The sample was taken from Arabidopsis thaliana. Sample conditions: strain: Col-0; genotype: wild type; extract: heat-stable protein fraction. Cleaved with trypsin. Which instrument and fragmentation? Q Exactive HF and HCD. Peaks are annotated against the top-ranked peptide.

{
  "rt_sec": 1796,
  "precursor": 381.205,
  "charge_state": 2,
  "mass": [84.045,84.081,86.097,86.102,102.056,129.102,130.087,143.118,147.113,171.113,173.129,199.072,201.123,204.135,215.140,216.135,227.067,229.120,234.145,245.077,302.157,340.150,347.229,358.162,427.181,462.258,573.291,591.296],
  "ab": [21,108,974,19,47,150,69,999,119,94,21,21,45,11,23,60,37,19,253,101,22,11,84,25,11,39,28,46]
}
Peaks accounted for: y1 +K 147.113, y2 +S 234.145, y3 +L 347.229, y4 +D 462.258, y5 +E 591.296, b2 +GL 171.113, y1-H2O 129.102, y1-NH3 130.087, y2-H2O 216.135, y5-H2O 573.291, a2 143.118, LS-CO internal 173.129, LS internal 201.123, ED-H2O internal 227.067, DL internal 229.120, ED internal 245.077, LED-H2O internal 340.150, LED internal 358.162, immonium E-H2O 84.045, immonium K-NH3 84.081, immonium L/I 86.097, immonium E 102.056
Potential peptides:
  GLEDLSK | 99%
PTMs: none
Cleavages seen: 5 of 6